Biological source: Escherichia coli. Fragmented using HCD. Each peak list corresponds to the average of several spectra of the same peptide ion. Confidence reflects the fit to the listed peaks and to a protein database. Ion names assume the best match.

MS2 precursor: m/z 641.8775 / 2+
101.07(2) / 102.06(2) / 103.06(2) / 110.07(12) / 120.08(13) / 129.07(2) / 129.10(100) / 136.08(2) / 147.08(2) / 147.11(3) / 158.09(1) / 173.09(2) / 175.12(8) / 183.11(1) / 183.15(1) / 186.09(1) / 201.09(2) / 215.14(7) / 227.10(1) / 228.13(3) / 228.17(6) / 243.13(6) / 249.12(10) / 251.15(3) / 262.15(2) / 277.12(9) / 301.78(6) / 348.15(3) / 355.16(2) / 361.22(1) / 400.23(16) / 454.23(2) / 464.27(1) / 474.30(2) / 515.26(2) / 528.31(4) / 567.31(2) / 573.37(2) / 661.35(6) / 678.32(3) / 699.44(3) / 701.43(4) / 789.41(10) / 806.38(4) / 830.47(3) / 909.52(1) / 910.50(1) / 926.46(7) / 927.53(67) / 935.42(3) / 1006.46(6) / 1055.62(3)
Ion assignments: y1 +R = 175.12, y2 +S = 262.15, y3 +V = 361.22, y4 +L = 474.30, y5 +V = 573.37, y6 +Q = 701.43, y7 +E = 830.47, y8 +P = 927.53, y8^2 = 464.27, y9 +K = 1055.62, y9^2 = 528.31, b2 +AG = 129.07, b3 +V = 228.13, y1-NH3 = 158.09, y8-H2O = 909.52, y8-NH3 = 910.50, a2 = 101.07, int. PEQ = 355.16, int. PEQV = 454.23, int. PEQVL = 567.31, Imm-E = 102.06
Suggested sequence: AGVKPEQVLVSR (prob. 0.99)
Theoretical neutral mass: 1281.7405 Da
Matched intensity: 31%
From protein: Histidinol-phosphate aminotransferase (hisC, P06986)
Residues: 71-82
Organism: Escherichia coli